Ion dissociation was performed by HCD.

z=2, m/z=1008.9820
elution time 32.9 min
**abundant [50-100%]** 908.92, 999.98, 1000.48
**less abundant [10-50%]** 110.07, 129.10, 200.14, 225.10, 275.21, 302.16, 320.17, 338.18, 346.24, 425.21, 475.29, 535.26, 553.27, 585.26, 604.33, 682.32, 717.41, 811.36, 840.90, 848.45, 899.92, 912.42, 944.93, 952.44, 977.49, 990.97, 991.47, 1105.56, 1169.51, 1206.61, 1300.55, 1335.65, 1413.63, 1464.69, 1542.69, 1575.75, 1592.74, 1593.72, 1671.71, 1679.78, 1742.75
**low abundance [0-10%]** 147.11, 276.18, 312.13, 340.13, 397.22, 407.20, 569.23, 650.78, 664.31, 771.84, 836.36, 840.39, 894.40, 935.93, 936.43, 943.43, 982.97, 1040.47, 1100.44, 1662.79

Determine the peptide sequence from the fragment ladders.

Precursor m/z 1008.9820 at 2+ works out to 2015.949 Da neutral mass.

y-ion series, C-terminus onward, starting at 19.018 (water plus a proton):
y1 147.11: +128.09 = K
y2 275.21: +128.10 = K
y3 346.24: +71.03 = A
y4 475.29: +129.05 = E
y5 604.33: +129.04 = E
y6 717.41: +113.08 = L/I
y7 848.45: +131.04 = M
y8 977.49: +129.04 = E
y9 1105.56: +128.07 = Q
y10 1206.61: +101.05 = T
y11 1335.65: +129.04 = E
y12 1464.69: +129.04 = E
y13 1592.74: +128.05 = Q
y14 1679.78: +87.04 = S
Step from the last y ion to MH+: 337.18 = an open gap

b ladder from the N-terminus, baseline proton = 1.007:
b ion 338.18: +337.17 = an open gap
b ion 425.21: +87.03 = S
b ion 553.27: +128.06 = Q
b ion 682.32: +129.05 = E
b ion 811.36: +129.04 = E
b ion 912.42: +101.06 = T
b ion 1040.47: +128.05 = Q
b ion 1169.51: +129.04 = E
b ion 1300.55: +131.04 = M
b ion 1413.63: +113.08 = L/I
b ion 1542.69: +129.06 = E
b ion 1671.71: +129.02 = E
b ion 1742.75: +71.04 = A
Step from the last b ion to MH+ less water: 256.20 = a gap consistent with K + K

Together the steps give [gap 337.17]SQEETQEMLEEAKK, with each open stretch written as its mass. Leu and Ile weigh the same, so both are written L.

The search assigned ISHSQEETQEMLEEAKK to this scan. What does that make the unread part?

Gap 337.17 -> ISH (337.175)
Calculated mass 2015.947 Da; observed 2015.949 Da.

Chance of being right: 99%
Explained peaks: 147.11 y(1) | 275.21 y(2) | 346.24 y(3) | 475.29 y(4) | 604.33 y(5) | 717.41 y(6) | 848.45 y(7) | 977.49 y(8) | 1105.56 y(9) | 1206.61 y(10) | 1335.65 y(11) | 1464.69 y(12) | 1592.74 y(13) | 1679.78 y(14) | 840.39 y(14)(2+) | 908.92 y(15)(2+) | 952.44 y(16)(2+) | 338.18 b(3) | 425.21 b(4) | 553.27 b(5) | 682.32 b(6) | 811.36 b(7) | 912.42 b(8) | 1040.47 b(9) | 1169.51 b(10) | 585.26 b(10)(2+) | 1300.55 b(11) | 650.78 b(11)(2+) | 1413.63 b(12) | 1542.69 b(13) | 771.84 b(13)(2+) | 1671.71 b(14) | 836.36 b(14)(2+) | 1742.75 b(15) | 935.93 b(16)(2+) | 129.10 y(1)-H2O | 899.92 y(15)-H2O(2+) | 943.43 y(16)-H2O(2+) | 320.17 b(3)-H2O | 407.20 b(4)-H2O | 535.26 b(5)-H2O | 664.31 b(6)-H2O | 894.40 b(8)-H2O | 397.22 a(4) | 999.98 p-H2O(2+) | 1000.48 p-NH3(2+) | 200.14 AK internal | 225.10 SH internal | 312.13 SHS internal | 110.07 immonium H | 840.90 y(14)(2+) 13C | 936.43 b(16)(2+) 13C